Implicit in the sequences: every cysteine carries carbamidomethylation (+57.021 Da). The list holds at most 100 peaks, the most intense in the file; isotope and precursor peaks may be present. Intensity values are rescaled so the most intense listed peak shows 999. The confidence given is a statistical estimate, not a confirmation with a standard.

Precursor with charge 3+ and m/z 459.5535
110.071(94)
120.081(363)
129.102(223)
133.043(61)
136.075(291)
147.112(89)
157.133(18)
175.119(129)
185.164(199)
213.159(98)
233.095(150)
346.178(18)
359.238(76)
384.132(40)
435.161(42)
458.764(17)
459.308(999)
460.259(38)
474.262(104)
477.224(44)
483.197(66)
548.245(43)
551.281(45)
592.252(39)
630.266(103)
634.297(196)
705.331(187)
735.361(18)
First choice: MHDVFICDAIR
Probability: 99%
Other candidates: none close
Modified residues: only the fixed ones | Elemental formula: C59H93N17O17S2 | Error: +0.7 ppm | Bond coverage: 7 of 10 | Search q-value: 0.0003 | Species: Pseudomonas putida | Precursor neutral mass: 1375.639 Da
Annotation:
110.071  Imm-H
120.081  Imm-F
133.043  Imm-C(cam)
175.119  y1
233.095  b4-H2O^2+
359.238  y3
384.132  b3
474.262  y4
483.197  b4
630.266  b5
634.297  y5

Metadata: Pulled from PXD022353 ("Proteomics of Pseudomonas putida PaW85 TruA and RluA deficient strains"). Sample from Pseudomonas putida KT2440. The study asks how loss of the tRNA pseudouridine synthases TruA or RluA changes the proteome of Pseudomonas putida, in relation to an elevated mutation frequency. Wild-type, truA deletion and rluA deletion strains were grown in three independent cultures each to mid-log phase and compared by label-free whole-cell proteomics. The protein sample was treated with trypsin for digestion. Acquisition instrument: LTQ Orbitrap XL.